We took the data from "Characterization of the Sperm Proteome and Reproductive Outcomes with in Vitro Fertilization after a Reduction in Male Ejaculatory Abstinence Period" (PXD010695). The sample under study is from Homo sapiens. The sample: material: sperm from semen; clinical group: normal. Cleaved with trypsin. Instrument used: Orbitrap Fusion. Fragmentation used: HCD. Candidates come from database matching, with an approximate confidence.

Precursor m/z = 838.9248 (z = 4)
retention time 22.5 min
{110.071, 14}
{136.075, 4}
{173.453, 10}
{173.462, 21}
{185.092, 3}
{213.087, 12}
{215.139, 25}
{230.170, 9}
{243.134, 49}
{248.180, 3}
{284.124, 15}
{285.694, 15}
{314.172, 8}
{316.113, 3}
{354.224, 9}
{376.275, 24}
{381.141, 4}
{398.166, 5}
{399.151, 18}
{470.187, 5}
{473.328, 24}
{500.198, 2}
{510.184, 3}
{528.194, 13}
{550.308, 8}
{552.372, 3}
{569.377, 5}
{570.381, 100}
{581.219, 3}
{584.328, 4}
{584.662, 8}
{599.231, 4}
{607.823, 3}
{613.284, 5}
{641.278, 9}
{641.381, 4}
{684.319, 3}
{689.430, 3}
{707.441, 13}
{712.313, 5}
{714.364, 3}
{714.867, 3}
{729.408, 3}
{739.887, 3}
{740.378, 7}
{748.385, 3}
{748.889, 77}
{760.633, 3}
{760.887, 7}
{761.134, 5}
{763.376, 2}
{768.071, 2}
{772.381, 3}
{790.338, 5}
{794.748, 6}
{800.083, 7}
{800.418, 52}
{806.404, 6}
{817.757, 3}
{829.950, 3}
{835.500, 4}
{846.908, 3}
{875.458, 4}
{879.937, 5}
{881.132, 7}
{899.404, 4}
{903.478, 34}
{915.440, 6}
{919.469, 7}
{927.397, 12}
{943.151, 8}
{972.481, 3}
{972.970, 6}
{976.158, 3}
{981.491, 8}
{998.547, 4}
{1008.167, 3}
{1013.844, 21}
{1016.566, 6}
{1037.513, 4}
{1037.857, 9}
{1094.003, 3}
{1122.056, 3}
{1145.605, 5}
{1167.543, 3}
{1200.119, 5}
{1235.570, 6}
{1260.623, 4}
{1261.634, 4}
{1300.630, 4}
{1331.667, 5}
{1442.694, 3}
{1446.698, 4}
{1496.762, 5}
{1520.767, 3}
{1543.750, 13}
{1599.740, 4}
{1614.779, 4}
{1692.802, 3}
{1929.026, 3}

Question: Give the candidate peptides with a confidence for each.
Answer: LEAPDADELPK(+229.16)GEFDPGQDTYQHPPK(+229.16) (0.99)

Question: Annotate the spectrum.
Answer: 376.275 -> y1, 473.328 -> y2, 570.381 -> y3, 285.694 -> y3^2, 707.441 -> y4, 354.224 -> y4^2, 835.500 -> y5, 550.308 -> y7^2, 607.823 -> y8^2, 1496.762 -> y11, 748.889 -> y11^2, 806.404 -> y12^2, 879.937 -> y13^2, 972.970 -> y15^2, 768.071 -> y16^3, 1200.119 -> y17^2, 800.418 -> y17^3, 881.132 -> y19^3, 919.469 -> y20^3, 943.151 -> y21^3, 981.491 -> y22^3, 1013.844 -> y23^3, 760.633 -> y23^4, 1037.513 -> y24^3, 243.134 -> b2, 314.172 -> b3, 712.313 -> b7, 552.372 -> y3-H2O, 689.430 -> y4-H2O, 739.887 -> y11-H2O^2, 740.378 -> y11-NH3^2, 215.139 -> a2, 684.319 -> a7, 185.092 -> int(PD-CO), 213.087 -> int(PD), 284.124 -> int(APD), 316.113 -> int(ADE), 398.166 -> int(DPGQ), 399.151 -> int(PDAD), 528.194 -> int(PDADE), 641.278 -> int(PDADEL), 641.381 -> int(PK(+229.16)GE), 903.478 -> int(PK(+229.16)GEFD), 110.071 -> immonium H, 136.075 -> immonium Y, 230.170 -> cleaved tag, 760.887 -> y23^4+i, 761.134 -> y23^4+2i, 1037.857 -> y24^3+i